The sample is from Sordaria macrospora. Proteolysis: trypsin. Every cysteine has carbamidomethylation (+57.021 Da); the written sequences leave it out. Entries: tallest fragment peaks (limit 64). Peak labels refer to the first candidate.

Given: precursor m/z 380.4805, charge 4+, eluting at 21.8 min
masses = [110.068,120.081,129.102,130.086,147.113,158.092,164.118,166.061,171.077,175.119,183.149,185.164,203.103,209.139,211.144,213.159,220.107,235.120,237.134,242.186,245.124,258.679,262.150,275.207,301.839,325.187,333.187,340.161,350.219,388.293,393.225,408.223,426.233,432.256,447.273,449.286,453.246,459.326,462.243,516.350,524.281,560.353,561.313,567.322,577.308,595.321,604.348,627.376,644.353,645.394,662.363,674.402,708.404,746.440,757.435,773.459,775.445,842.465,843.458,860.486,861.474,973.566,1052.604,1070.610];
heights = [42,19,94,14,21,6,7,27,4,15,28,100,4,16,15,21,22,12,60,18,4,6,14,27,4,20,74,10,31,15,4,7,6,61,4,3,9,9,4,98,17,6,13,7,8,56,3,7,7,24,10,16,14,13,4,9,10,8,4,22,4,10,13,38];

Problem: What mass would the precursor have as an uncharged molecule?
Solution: It is 1517.893 Da, since (m/z − 1.00728) × 4 gives that value.

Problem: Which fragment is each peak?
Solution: 185.16 = a2; 516.35 = y5; 129.10 = y1-H2O; 1070.61 = y10; 350.22 = internal-IVH; 275.21 = y2; 645.39 = y6; 860.49 = y8; 213.16 = b2; 147.11 = y1; 325.19 = internal-PLN; 388.29 = y3; 130.09 = y1-NH3; 746.44 = y7; 1052.60 = y10-H2O; 973.57 = y9; 773.46 = b7; 459.33 = y4; 842.47 = y8-H2O; 627.38 = y6-H2O; 258.68 = y5^2+; 426.23 = internal-PLNT; 447.27 = internal-IVHP; 462.24 = internal-HPLN; 843.46 = y8-NH3; 604.35 = y11^2+; 449.29 = b4

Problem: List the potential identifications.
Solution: VIVHPLNTEGALKK
Probability: 99%
Probably co-isolated: TTHLAAIVASR (3+), giving 175.12 = y1; 203.10 = b2; 262.15 = y2; 333.19 = y3; 340.16 = b3; 432.26 = y4; 453.25 = b4; 524.28 = b5; 595.32 = b6; 708.40 = b7